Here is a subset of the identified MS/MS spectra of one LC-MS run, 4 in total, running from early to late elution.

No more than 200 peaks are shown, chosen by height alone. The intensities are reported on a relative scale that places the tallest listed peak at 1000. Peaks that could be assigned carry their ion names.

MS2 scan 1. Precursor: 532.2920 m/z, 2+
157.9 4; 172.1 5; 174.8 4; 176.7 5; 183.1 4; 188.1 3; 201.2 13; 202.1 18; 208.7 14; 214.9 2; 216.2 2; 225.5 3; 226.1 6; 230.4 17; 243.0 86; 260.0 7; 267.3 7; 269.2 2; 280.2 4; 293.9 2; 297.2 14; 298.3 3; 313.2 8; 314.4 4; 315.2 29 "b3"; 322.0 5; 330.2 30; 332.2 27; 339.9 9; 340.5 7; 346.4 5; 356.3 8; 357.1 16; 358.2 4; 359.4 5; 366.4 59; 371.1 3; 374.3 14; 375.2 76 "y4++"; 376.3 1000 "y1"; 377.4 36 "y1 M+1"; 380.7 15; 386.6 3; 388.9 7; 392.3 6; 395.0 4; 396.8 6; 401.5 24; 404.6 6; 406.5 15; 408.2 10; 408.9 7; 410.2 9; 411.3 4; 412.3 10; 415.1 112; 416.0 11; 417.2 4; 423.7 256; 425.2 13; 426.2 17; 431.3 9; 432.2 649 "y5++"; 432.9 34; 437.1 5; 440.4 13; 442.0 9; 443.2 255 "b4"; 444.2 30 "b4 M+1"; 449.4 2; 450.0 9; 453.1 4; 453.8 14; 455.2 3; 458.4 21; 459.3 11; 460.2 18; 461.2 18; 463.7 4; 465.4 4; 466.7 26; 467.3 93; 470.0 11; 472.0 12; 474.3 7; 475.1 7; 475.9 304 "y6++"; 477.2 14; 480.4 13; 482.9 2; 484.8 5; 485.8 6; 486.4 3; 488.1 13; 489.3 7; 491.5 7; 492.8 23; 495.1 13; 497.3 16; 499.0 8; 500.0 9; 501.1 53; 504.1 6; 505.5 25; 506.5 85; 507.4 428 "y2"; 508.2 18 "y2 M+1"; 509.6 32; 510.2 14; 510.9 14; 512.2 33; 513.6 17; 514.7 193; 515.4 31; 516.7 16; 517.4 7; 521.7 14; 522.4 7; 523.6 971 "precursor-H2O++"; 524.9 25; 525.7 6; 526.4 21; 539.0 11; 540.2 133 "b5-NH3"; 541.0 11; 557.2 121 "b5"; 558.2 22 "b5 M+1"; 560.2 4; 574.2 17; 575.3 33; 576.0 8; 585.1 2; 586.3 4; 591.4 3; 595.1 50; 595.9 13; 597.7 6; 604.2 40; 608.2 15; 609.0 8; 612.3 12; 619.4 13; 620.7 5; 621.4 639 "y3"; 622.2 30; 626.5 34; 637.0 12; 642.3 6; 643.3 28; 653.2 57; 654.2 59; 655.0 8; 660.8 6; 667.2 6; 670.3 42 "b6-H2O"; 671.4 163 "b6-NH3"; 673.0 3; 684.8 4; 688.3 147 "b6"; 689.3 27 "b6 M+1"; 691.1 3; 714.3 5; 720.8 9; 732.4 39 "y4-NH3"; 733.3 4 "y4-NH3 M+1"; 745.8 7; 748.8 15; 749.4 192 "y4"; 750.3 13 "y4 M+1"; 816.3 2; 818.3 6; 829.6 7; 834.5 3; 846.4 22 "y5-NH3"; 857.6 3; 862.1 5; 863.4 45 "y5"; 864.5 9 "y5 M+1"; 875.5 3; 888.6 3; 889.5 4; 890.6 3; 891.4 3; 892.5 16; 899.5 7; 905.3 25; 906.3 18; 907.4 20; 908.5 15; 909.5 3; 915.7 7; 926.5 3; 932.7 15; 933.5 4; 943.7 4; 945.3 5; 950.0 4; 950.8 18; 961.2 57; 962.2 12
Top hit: ISNQNMK(tmt)
Reliability: 0.99

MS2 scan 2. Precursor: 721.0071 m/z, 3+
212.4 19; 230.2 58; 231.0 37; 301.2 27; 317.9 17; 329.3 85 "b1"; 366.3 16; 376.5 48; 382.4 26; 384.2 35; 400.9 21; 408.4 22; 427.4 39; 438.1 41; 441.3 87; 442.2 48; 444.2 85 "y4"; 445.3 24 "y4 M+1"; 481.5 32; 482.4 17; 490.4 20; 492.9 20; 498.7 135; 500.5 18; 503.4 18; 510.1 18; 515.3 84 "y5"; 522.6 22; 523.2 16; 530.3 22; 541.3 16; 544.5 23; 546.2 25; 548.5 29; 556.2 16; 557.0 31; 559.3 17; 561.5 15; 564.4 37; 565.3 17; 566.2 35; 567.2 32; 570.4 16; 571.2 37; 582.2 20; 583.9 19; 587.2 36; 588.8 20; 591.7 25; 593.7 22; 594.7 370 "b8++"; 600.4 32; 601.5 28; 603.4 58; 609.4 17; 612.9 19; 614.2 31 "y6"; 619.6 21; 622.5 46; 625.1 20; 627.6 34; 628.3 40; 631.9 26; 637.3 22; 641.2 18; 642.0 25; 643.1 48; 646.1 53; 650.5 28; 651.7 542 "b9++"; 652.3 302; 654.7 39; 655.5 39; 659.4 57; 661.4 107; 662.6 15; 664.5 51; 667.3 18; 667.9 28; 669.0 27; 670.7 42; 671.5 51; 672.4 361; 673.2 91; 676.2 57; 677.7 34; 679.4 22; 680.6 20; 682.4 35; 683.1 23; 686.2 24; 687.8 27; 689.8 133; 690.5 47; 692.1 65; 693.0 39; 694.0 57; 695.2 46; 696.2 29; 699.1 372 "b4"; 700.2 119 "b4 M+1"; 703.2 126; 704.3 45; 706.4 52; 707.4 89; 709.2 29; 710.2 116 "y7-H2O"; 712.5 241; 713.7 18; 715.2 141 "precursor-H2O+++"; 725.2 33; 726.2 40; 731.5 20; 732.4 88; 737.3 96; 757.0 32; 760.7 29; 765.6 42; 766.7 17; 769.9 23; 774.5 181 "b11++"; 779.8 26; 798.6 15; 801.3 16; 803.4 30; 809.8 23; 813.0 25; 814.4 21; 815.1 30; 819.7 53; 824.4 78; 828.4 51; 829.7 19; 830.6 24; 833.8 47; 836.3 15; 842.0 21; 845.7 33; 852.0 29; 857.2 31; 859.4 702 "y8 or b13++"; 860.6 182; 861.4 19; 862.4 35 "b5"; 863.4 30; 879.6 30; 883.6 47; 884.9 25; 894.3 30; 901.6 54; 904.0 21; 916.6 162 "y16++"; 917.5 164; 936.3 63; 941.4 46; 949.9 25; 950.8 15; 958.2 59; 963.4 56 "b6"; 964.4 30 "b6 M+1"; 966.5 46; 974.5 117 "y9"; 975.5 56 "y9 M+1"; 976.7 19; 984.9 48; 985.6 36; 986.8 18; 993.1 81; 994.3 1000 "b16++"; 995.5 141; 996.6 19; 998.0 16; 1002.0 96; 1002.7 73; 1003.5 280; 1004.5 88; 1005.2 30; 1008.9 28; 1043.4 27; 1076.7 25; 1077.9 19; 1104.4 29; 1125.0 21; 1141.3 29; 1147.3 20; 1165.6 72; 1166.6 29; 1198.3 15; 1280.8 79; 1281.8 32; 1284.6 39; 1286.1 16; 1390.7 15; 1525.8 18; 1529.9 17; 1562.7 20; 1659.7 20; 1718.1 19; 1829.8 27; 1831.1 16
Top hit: (tmt)-VLQEYTSDDMNVAPGDR and a sodium ion in place of a proton (+21.982 Da), position not fixed by the fragments
Reliability: 0.90

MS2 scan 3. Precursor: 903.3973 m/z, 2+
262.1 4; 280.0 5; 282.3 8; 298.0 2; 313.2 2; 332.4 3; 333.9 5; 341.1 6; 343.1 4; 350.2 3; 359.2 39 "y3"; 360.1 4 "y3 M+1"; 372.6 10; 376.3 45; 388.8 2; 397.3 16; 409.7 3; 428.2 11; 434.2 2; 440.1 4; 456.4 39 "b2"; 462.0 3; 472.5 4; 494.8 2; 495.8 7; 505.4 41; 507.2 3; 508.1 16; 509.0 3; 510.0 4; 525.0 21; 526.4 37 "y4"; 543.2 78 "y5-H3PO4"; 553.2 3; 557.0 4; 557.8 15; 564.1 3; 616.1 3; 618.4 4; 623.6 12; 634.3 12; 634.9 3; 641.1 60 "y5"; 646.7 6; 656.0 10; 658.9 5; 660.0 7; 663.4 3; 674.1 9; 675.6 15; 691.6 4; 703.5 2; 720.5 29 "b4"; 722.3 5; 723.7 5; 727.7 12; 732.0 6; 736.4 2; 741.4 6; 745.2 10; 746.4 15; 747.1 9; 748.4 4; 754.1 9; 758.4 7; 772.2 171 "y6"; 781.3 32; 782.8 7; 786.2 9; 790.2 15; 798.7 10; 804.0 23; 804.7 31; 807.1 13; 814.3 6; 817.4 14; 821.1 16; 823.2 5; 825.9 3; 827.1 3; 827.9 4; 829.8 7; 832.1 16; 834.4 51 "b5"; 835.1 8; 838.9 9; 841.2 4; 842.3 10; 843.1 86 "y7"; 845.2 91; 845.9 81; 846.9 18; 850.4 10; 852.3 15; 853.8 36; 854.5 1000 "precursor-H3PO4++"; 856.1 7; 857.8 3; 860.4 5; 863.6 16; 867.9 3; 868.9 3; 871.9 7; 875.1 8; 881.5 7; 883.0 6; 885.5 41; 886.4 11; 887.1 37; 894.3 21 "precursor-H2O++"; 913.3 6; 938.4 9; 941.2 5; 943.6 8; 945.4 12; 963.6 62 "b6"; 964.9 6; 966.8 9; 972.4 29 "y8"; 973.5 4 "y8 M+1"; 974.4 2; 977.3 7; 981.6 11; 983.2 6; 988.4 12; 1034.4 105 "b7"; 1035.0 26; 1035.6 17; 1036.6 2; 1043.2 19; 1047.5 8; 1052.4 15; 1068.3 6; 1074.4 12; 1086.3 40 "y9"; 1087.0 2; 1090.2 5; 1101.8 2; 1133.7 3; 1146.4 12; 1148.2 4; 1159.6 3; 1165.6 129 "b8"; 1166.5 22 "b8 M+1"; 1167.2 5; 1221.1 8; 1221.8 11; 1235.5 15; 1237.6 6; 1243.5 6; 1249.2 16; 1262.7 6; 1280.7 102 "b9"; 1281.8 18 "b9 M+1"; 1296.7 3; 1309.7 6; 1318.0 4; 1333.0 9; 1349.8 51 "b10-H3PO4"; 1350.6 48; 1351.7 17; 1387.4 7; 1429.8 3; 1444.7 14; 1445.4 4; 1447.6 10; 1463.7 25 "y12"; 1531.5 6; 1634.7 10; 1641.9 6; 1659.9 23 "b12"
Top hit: (tmt)-IITYNEAMDS(ph)PDQ
Reliability: 0.99

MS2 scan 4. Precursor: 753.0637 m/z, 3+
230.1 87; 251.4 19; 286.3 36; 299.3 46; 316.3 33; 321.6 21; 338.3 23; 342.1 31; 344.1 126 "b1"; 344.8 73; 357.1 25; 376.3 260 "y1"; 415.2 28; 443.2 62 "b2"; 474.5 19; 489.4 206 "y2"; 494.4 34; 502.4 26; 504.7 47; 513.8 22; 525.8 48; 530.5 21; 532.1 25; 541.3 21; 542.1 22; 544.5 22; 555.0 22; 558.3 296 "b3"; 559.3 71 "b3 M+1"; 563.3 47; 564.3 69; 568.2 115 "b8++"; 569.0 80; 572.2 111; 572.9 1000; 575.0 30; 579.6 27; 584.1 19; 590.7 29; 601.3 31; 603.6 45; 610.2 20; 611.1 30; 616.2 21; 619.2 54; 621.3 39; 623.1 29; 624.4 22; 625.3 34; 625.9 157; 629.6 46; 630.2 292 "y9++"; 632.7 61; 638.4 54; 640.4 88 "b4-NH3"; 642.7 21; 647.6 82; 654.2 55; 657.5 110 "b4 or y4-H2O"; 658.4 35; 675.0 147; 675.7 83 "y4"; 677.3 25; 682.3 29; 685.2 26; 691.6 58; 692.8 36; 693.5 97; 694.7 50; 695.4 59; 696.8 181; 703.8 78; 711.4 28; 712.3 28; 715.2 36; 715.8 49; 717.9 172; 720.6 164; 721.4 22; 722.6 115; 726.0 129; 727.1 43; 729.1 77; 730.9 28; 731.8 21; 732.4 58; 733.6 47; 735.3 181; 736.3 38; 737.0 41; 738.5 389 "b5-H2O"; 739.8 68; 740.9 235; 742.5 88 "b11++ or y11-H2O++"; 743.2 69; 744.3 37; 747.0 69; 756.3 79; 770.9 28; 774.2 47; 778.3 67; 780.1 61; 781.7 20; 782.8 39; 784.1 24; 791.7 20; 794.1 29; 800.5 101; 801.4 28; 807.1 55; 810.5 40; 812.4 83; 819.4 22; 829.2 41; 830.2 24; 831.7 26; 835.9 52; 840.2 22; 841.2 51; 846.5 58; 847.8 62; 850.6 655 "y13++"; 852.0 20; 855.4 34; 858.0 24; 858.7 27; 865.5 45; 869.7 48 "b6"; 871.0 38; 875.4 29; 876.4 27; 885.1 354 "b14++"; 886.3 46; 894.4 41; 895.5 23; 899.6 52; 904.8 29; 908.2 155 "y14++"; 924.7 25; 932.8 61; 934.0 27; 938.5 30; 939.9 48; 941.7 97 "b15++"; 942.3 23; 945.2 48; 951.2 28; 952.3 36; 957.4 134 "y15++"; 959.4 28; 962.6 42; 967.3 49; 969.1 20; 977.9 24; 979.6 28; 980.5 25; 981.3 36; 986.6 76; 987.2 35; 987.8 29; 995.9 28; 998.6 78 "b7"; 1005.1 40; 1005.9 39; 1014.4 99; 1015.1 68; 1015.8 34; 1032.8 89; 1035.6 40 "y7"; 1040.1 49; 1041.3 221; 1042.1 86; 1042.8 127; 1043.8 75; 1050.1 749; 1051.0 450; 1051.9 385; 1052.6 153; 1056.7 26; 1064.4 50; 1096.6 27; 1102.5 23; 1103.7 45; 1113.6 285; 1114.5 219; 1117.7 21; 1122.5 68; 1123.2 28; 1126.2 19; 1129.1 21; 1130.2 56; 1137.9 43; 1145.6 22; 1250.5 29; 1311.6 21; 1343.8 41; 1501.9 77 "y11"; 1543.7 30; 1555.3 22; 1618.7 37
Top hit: (tmt)-NVDVVLEDSC(cam)TVGEIK(tmt), carrying a sodium ion in place of a proton (+21.982 Da) at an undetermined site
Reliability: 0.90

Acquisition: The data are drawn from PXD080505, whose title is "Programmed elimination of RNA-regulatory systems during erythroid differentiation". The study covers Homo sapiens and Mus musculus. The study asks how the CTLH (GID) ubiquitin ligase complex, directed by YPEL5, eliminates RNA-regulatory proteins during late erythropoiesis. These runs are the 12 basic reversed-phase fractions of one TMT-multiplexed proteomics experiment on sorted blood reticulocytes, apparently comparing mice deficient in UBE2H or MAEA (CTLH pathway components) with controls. The sample: material: sorted blood reticulocytes; method: TMT multiplexed, SPS-MS3 with FAIMS; fraction: BPRP fraction 09. The proteins underwent trypsin digestion. Tandem mass spectra were obtained by CID. Fragments were measured at unit resolution, so match them within 0.5 m/z.